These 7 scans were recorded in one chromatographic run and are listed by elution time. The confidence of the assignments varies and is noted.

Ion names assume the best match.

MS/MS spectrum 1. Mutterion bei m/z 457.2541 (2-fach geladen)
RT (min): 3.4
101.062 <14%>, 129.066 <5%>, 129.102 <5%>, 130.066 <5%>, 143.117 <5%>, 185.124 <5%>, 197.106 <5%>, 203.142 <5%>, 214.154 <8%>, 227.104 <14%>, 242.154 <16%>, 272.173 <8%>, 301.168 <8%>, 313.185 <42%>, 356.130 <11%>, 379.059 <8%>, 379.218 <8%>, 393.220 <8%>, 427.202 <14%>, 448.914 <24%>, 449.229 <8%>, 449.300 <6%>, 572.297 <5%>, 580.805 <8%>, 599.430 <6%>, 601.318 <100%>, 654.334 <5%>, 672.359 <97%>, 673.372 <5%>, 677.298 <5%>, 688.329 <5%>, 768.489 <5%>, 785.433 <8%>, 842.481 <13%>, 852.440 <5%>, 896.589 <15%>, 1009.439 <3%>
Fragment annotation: {"601.318": "y5", "301.168": "y5++", "672.359": "y6", "785.433": "y7", "393.220": "y7++", "129.066": "b2", "242.154": "b3", "313.185": "b4", "129.102": "y1-H2O", "654.334": "y6-H2O", "214.154": "a3", "227.104": "int(PE)"}
Best match: AGIAPEEVK
Confidence in the match: 0.75

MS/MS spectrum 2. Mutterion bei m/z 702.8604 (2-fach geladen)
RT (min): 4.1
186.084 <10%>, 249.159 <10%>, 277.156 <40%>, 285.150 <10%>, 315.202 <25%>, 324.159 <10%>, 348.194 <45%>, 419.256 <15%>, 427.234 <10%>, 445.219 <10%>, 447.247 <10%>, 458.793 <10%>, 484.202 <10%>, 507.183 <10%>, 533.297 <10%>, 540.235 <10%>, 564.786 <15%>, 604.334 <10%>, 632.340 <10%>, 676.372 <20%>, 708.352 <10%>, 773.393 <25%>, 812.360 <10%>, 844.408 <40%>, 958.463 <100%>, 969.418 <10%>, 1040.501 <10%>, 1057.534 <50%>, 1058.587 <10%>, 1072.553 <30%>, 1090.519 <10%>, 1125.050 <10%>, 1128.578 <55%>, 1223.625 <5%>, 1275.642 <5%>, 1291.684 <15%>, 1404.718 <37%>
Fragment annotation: {"315.202": "y3", "773.393": "y8", "844.408": "y9", "958.463": "y10", "1057.534": "y11", "1128.578": "y12", "564.786": "y12++", "277.156": "b2", "348.194": "b3", "632.340": "b6", "1090.519": "b11", "1040.501": "y11-NH3", "249.159": "a2", "1404.718": "precursor"}
Best match: IYAVNAAGNSEPAK
Confidence in the match: 0.90

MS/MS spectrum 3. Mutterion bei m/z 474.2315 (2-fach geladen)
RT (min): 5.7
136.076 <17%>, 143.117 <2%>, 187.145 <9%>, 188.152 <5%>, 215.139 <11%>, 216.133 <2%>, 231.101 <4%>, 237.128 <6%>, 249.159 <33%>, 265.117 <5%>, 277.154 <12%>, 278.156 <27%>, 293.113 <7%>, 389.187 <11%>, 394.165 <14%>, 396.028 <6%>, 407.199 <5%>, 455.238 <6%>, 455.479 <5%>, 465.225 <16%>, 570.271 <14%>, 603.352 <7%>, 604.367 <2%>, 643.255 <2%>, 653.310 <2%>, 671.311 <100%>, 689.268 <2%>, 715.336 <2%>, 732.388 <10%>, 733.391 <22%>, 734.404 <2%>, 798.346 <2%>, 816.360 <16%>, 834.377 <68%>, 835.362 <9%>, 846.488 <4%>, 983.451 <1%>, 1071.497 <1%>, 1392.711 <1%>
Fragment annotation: {"278.156": "y2", "407.199": "y3", "671.311": "y5", "834.377": "y6", "277.154": "b2", "389.187": "y3-H2O", "816.360": "y6-H2O", "249.159": "a2", "465.225": "precursor-H2O++", "293.113": "int(YE)", "394.165": "int(TYE)", "136.076": "imm Y"}
Best match: IYTYEMK
Confidence in the match: 0.95

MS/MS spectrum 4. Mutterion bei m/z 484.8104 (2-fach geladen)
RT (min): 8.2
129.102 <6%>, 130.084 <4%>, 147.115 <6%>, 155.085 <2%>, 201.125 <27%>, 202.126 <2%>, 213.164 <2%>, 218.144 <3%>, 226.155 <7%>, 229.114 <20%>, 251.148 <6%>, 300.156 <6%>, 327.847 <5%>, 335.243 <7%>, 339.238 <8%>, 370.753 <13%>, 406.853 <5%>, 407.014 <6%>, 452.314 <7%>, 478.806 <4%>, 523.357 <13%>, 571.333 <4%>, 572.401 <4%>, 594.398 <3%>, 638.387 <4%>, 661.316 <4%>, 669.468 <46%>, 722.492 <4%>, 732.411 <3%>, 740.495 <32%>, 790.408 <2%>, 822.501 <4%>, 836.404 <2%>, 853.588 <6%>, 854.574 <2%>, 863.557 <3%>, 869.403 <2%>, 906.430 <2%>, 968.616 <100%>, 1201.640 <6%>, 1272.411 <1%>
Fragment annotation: {"147.115": "y1", "669.468": "y6", "335.243": "y6++", "740.495": "y7", "370.753": "y7++", "853.588": "y8", "229.114": "b2", "300.156": "b3", "638.387": "b6", "822.501": "b8", "129.102": "y1-H2O", "130.084": "y1-NH3", "201.125": "a2", "968.616": "precursor", "226.155": "int(PK)", "339.238": "int(PKL)", "523.357": "int(PKLIA)"}
Best match: DIAPKLIAK
Confidence in the match: 0.99

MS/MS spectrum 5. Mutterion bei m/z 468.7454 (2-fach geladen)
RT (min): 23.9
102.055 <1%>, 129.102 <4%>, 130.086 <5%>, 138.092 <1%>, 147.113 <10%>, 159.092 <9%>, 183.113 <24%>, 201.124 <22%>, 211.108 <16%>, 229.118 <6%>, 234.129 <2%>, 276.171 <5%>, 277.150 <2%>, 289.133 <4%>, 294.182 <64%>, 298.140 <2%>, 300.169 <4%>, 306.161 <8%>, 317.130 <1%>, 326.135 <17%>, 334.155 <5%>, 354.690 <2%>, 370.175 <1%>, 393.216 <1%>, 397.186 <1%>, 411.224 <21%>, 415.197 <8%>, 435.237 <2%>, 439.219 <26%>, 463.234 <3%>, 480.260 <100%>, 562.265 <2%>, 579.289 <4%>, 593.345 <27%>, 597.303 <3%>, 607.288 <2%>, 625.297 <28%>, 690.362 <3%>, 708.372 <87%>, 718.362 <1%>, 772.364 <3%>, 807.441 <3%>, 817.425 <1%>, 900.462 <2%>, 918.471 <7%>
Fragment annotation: {"147.113": "y1", "294.182": "y2", "480.260": "y3", "593.345": "y4", "708.372": "y5", "354.690": "y5++", "807.441": "y6", "229.118": "b2", "129.102": "y1-H2O", "130.086": "y1-NH3", "276.171": "y2-H2O", "463.234": "y3-NH3", "690.362": "y5-H2O", "211.108": "b2-H2O", "326.135": "b3-H2O", "439.219": "b4-H2O", "625.297": "b5-H2O", "772.364": "b6-H2O", "102.055": "a1", "201.124": "a2", "300.169": "int(LW)", "306.161": "int(WF-CO)", "334.155": "int(WF)", "415.197": "int(DLW)", "562.265": "int(DLWF)", "159.092": "imm W"}
Best match: EVDLWFK
Confidence in the match: 0.99

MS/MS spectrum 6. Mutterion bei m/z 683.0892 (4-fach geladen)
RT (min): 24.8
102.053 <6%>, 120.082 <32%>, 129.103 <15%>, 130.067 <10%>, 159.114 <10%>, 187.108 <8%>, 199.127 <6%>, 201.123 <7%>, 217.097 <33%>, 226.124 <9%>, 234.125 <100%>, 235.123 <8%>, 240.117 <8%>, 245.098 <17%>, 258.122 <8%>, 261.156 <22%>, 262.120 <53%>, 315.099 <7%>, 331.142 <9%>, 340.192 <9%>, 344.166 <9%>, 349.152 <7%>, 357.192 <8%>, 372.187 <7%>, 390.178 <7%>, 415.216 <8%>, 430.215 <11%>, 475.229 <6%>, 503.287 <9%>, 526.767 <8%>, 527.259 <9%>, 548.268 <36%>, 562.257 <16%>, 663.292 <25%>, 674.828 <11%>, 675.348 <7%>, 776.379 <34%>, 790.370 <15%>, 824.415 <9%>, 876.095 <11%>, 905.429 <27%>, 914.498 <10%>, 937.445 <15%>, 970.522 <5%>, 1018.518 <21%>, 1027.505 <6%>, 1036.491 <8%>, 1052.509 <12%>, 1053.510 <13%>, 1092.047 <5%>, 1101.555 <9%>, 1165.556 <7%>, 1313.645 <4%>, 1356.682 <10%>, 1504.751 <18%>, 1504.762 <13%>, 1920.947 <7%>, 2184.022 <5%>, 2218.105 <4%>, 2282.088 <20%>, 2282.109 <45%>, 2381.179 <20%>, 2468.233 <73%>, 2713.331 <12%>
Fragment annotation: {"261.156": "y2", "548.268": "y5", "663.292": "y6", "776.379": "y7", "905.429": "y8", "1018.518": "y9", "1165.556": "y10", "1027.505": "y17++", "1092.047": "y18++", "2282.109": "y19", "2381.179": "y20", "2468.233": "y21", "262.120": "b2", "349.152": "b3", "129.103": "y1-H2O", "372.187": "y3-H2O", "331.142": "b3-H2O", "430.215": "b4-H2O", "234.125": "a2", "159.114": "int(SV-CO)", "187.108": "int(SV)", "120.082": "imm F"}
Best match: NFSVVEQEKIDKFM[Oxidation]LELDGTENK
Confidence in the match: 0.99

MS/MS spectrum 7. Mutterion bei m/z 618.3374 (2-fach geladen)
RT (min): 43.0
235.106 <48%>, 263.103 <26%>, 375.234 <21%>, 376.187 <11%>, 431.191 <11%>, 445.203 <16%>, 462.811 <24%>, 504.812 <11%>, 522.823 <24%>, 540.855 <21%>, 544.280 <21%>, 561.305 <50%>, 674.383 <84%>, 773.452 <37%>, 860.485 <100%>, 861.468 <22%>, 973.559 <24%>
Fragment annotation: {"375.234": "y3", "674.383": "y6", "773.452": "y7", "860.485": "y8", "973.559": "y9", "263.103": "b2", "376.187": "b3", "445.203": "b4-H2O", "544.280": "b5-H2O", "235.106": "a2"}
Best match: DFLSVLADVTR
Confidence in the match: 0.99

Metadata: Source species: Dicentrarchus labrax. Sample details: run type: pooled QC. The sample was digested using trypsin. The data come from TripleTOF 5600.